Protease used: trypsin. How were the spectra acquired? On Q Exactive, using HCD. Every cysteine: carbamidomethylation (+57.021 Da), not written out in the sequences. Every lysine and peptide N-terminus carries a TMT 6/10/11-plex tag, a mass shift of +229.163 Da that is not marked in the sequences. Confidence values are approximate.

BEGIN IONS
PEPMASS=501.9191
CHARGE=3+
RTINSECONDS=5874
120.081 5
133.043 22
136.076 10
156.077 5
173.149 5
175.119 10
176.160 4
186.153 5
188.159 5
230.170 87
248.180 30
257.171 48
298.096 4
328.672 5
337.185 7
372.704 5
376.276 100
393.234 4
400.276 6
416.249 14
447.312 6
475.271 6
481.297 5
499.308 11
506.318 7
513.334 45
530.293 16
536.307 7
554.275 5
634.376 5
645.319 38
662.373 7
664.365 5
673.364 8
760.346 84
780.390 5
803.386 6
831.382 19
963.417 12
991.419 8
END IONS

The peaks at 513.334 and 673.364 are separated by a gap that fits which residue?
Subtraction gives 160.030, which matches the residue mass of cysteine (C) with carbamidomethylation (160.031).

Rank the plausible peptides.
1. WNDDACHK (99%)

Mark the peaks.
376.28	y1
513.33	y2
257.17	y2^2+
673.36	y3
337.19	y3^2+
372.70	y4^2+
416.25	b1
530.29	b2
645.32	b3
760.35	b4
831.38	b5
991.42	b6
328.67	y3-17^2+
803.39	a5
963.42	a6
298.10	CH internal
133.04	imm(C(cam))
230.17	cleaved tag

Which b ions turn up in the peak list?
b1, b2, b3, b4, b5 and b6.

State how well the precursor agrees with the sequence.
The m/z should be 501.9187 in theory, so the error is +0.8 ppm.

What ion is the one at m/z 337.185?
m/z: 337.185 | Ion: y3^2+ | Description: the last 3 residues (CHK), charge 2+

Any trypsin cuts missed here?
Missed sites: 0.